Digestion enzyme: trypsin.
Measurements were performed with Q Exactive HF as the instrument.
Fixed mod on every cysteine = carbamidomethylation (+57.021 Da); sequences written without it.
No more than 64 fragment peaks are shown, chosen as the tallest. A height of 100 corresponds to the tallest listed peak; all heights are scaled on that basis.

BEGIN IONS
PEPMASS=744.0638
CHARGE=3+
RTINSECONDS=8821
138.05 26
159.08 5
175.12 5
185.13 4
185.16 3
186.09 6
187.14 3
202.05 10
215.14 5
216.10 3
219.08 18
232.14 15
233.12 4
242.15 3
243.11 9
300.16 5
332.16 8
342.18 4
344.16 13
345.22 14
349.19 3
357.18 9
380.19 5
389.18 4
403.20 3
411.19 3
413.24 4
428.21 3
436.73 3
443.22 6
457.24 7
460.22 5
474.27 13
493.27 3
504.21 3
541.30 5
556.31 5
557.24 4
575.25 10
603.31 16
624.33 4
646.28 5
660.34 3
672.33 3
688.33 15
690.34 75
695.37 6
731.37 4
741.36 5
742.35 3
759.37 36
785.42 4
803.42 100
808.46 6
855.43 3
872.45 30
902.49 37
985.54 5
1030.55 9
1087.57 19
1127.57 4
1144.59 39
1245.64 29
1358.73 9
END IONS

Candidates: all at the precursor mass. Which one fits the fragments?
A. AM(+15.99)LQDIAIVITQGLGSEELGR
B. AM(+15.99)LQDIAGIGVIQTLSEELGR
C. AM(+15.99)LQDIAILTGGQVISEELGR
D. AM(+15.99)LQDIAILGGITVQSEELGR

Best fit: C
Count the b and y ions that match: 14 for A, 13 for B, 21 for C and 16 for D.

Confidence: high, 99%
Matched peaks:
159.08  internal-TG
175.12  y1
185.13  internal-IA
186.09  internal-GQ
187.14  internal-LT-CO
215.14  internal-LT
216.10  internal-TGG
219.08  b2
232.14  y2
242.15  internal-LQ
243.11  internal-GGQ
300.16  internal-DIA
332.16  b3
342.18  internal-GGQV
344.16  internal-TGGQ
345.22  y3
357.18  internal-LQD
389.18  internal-M(+15.99)LQ
413.24  internal-DIAI
428.21  internal-QDIA
457.24  y4-NH3
460.22  b4
474.27  y4
504.21  internal-M(+15.99)LQD
557.24  b5-H2O
575.25  b5
603.31  y5
624.33  b6-CH4SO
660.34  a6
672.33  y6-H2O
688.33  b6
690.34  y6
695.37  b7-CH4SO
731.37  a7
741.36  b7-H2O
742.35  b7-NH3
759.37  b7
785.42  y7-H2O
803.42  y7
808.46  b8-CH4SO
855.43  b8-NH3
872.45  b8
902.49  y8
985.54  b9
1030.55  y9
1087.57  y10
1127.57  y11-NH3
1144.59  y11
1245.64  y12
1358.73  y13